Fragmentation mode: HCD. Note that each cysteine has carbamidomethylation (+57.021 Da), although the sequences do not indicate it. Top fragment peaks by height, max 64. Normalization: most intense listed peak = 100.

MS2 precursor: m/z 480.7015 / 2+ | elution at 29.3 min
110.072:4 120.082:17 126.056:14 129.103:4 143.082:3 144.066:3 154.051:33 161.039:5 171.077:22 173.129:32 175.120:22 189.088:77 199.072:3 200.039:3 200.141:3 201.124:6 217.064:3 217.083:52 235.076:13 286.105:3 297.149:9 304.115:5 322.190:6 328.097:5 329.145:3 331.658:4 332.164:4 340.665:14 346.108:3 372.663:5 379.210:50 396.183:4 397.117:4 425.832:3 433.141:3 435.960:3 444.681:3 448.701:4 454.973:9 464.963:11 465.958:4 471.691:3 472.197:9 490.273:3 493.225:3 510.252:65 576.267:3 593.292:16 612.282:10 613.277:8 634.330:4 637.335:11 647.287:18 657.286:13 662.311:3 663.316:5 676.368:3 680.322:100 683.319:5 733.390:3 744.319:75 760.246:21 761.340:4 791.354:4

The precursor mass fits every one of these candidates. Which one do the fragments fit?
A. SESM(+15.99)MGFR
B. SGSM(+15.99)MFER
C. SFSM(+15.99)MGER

A - SESM(+15.99)MGFR.

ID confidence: near certain
Marked peaks:
| m/z | ion |
|---|---|
| 175.12 | y1 |
| 322.19 | y2 |
| 379.21 | y3 |
| 510.25 | y4 |
| 657.29 | y5 |
| 329.15 | y5++ |
| 744.32 | y6 |
| 372.66 | y6++ |
| 217.08 | b2 |
| 304.12 | b3 |
| 493.23 | y4-NH3 |
| 593.29 | y5-CH4SO |
| 297.15 | y5-CH4SO++ |
| 680.32 | y6-CH4SO |
| 340.67 | y6-CH4SO++ |
| 199.07 | b2-H2O |
| 286.11 | b3-H2O |
| 433.14 | b4-H2O |
| 189.09 | a2 |
| 448.70 | precursor-CH4SO++ |
| 217.06 | int. SM(+15.99)-H2O |
| 235.08 | int. SM(+15.99) |
| 120.08 | Imm-F |